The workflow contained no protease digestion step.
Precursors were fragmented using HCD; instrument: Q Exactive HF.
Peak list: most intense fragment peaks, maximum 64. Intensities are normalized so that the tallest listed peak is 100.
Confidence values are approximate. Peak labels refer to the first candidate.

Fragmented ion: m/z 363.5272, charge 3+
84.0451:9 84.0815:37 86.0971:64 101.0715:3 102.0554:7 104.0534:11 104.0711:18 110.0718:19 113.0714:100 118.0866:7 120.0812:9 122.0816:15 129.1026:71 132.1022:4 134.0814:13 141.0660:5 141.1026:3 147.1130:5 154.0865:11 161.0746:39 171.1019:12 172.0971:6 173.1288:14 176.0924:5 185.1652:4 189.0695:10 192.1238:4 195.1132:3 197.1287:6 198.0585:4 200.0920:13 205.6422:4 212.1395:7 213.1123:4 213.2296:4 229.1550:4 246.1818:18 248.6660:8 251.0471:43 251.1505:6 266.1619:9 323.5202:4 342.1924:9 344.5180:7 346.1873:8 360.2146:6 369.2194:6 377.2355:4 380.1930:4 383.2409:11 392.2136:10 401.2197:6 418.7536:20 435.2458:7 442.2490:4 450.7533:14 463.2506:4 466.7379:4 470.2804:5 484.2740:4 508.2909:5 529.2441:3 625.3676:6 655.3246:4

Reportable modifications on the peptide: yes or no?
Yes (oxidation on M3).

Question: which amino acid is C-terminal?
V, that is, valine.

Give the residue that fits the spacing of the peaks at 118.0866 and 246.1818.
A gap of 128.0952 fits lysine (K), residue mass 128.0950.

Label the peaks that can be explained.
imm. L/I 86.0971
a2 161.0746
imm. K-17 84.0815
y7-64^2 418.7536
imm. H 110.0718
y2 246.1818
y7^2 450.7533
y3 383.2409
imm. M 104.0534
b2 189.0695
precursor-64^3 342.1924
imm. E-18 84.0451
y4^2 248.6660
y8^3 344.5180
y1 118.0866
imm. E 102.0554
y5 625.3676
internal-KELH 508.2909
y2-17 229.1550
internal-ELH 380.1930
y6^2 377.2355
y3^2 192.1238
b5-64 529.2441

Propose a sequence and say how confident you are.
1) GMM(ox)KELHKV - 99%